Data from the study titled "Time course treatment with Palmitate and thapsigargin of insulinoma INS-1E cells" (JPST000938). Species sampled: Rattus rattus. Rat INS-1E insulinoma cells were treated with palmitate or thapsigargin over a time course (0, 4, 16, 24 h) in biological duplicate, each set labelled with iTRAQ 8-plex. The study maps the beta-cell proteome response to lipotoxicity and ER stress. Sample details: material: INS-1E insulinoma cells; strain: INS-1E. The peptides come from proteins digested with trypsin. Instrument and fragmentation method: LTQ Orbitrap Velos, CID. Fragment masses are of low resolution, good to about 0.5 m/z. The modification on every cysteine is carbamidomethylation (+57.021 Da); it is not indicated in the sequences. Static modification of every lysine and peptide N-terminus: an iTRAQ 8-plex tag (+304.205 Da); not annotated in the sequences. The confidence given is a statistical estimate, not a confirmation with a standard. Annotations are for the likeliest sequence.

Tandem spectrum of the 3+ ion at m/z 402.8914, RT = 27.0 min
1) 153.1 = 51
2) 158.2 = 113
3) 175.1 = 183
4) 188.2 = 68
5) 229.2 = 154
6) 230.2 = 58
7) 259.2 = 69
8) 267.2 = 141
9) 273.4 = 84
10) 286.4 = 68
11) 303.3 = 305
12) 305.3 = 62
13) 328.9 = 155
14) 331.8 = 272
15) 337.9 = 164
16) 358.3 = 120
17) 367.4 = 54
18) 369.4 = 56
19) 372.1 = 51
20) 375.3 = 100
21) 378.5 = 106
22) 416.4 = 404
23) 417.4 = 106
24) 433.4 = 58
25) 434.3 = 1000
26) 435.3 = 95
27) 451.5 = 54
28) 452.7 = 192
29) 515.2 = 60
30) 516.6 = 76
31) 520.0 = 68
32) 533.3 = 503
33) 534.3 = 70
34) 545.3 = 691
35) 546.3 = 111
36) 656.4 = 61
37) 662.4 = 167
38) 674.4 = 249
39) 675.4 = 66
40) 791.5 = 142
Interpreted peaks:
y1: 175.1
y2: 303.3
y3: 416.4
y4: 545.3
y4 2+: 273.4
y5: 674.4
y5 2+: 337.9
b1: 434.3
b2: 533.3
b2 2+: 267.2
b3: 662.4
b3 2+: 331.8
b4: 791.5
b5 2+: 452.7
y1-NH3: 158.2
y5-H2O: 656.4
y5-H2O 2+: 328.9
y6-H2O 2+: 378.5
y3 isotope: 417.4
b1 isotope: 435.3
b2 isotope: 534.3
y4 isotope: 546.3
y5 isotope: 675.4
Candidate: EVEELQR (99%)
Modified residues: only the fixed ones
Monoisotopic mass: 1205.6559 Da
Order taken from the database: none